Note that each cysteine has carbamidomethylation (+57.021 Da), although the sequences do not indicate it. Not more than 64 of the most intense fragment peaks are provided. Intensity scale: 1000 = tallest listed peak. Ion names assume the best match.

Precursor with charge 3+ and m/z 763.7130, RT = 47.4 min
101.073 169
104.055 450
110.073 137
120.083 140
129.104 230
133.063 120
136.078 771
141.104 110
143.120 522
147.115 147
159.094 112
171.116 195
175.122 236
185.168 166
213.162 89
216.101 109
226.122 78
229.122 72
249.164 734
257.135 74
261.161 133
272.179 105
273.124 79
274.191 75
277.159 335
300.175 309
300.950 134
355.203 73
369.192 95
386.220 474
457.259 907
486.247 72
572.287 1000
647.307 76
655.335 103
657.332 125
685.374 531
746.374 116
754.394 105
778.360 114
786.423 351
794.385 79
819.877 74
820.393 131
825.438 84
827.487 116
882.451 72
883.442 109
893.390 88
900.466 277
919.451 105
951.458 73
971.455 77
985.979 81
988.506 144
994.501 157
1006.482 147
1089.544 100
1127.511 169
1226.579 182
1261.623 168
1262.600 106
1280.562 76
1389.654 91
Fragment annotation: {"175.122": "y1", "386.220": "y3", "457.259": "y4", "572.287": "y5", "685.374": "y6", "786.423": "y7", "900.466": "y8", "994.501": "y18++", "171.116": "b2", "754.394": "b7", "825.438": "b8", "988.506": "b9", "1089.544": "b10", "1389.654": "b13", "369.192": "y3-NH3", "882.451": "y8-H2O", "883.442": "y8-NH3", "985.979": "y18-NH3++", "486.247": "b5-H2O", "143.120": "a2", "216.101": "internal NT", "229.122": "internal LD", "101.073": "Q immonium", "104.055": "M immonium", "110.073": "H immonium", "136.078": "Y immonium"}
Shortlist: {"GLMTTIHAYTGDQNTLDAPNR": 0.99}
Precursor error: +13.8 ppm
Share of listed intensity explained: 58%
Neutral mass: 2288.117 Da

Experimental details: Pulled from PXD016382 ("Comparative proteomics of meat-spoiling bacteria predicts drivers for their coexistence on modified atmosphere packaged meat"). Sample conditions: material: bacterial cells; medium: meat simulation medium; time: exponential growth phase. Digestion: trypsin. Instrument: Q Exactive HF-X; fragmentation: HCD.